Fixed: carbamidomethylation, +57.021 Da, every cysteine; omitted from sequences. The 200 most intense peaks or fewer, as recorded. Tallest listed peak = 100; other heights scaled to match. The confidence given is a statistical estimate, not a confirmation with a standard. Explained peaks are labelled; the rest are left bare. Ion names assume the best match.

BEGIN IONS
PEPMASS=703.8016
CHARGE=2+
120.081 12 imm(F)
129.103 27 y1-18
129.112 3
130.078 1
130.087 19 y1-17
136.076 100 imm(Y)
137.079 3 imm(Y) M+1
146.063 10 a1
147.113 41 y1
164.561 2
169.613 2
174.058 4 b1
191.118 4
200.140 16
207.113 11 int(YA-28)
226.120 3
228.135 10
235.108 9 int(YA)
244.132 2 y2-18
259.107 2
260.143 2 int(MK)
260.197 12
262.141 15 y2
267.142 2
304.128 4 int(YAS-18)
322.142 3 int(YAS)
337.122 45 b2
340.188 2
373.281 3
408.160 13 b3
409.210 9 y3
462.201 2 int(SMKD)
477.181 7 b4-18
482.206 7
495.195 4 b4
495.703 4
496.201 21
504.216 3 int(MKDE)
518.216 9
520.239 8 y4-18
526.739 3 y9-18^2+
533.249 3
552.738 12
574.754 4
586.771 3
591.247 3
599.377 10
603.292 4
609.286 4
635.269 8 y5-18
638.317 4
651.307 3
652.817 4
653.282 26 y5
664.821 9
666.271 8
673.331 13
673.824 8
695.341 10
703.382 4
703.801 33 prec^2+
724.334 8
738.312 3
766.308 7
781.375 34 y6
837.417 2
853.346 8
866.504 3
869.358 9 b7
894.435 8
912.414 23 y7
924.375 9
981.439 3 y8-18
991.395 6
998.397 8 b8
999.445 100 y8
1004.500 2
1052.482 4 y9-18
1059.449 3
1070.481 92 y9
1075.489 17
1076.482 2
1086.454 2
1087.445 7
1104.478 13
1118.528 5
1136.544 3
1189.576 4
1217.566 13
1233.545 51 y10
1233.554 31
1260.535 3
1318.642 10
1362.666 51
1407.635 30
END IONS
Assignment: [Acetyl]-MYASMKDEFDK
Certainty: 99%
Modified residues: acetylation on the N-terminus
Molecular formula: C61H91N13O21S2
Precursor mass error: -0.5 ppm
Matched intensity: 62%
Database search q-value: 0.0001
Protein: Phytanoyl-CoA dioxygenase domain-containing protein 1 homolog (LOC113507424, A0A7E5WYY6)
Protein positions: 1-11
Residues whose order the peaks leave open: none

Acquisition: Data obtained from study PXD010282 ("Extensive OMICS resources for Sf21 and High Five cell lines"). The study covers Spodoptera frugiperda and Trichoplusia ni. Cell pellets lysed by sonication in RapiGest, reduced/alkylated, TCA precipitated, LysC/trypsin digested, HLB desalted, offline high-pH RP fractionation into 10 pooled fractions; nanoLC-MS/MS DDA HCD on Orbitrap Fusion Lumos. Peptides were generated by digestion with trypsin. Fragment peaks have been charge-reduced to 1+ wherever their charge could be determined.